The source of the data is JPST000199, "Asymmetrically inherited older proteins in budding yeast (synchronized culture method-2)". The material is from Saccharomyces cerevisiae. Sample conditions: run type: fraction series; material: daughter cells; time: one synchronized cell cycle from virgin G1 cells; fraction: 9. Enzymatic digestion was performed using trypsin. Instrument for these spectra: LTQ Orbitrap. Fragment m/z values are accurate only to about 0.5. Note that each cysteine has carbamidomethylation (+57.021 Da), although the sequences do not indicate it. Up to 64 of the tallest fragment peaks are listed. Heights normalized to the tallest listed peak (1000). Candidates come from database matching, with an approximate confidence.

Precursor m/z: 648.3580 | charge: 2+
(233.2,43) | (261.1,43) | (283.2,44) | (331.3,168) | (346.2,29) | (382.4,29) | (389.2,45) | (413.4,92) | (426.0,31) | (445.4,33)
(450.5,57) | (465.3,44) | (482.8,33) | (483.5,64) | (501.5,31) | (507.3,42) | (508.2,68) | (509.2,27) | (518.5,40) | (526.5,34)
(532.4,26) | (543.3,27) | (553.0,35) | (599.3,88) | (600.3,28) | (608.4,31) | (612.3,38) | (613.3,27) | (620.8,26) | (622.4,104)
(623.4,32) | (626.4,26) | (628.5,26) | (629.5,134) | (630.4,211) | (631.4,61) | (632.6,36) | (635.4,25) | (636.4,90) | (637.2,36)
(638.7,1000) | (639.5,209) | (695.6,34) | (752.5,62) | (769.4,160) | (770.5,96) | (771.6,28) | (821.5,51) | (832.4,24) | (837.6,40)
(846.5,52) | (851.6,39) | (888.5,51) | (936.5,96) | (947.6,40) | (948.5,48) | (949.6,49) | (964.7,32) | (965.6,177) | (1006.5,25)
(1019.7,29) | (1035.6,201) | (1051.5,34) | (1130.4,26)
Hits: {"FIVDGQWLPSK[+6.0201]": 0.99}
Modified residues: a heavy SILAC label on K11
Elemental formula: C56[13C]6H92N14O16
Mass error: -0.2 ppm
Explained intensity: 13%
Neutral mass: 1294.701 Da
Interpreted peaks:
- a2, 233.2
- y4, 450.5
- b5, 532.4
- y5, 636.4
- y7, 821.5
- b7, 846.5
- y8, 936.5
- y9, 1035.6